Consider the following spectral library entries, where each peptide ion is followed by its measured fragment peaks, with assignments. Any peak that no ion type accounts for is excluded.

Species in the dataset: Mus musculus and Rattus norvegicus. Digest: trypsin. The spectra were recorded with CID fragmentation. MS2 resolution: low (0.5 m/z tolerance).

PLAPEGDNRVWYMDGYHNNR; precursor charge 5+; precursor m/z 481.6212
159.12	2 immonium W
210.98	3 b2
282.12	10 b3
379.22	10 b4
403.18	4 y3
438.29	39 y7^2
503.82	56 y8^2
508.26	8 b5
516.43	9 b10-H2O^2
525.32	15 b10^2
575.80	40 y13^3
585.34	50 y9^2
609.46	14 b11-H2O^2
614.09	25 y14^3
618.49	16 b11^2
633.14	100 y15^3
678.50	12 y10^2
691.04	15 b12-H2O^2
700.03	13 b12^2
Reliability: 0.99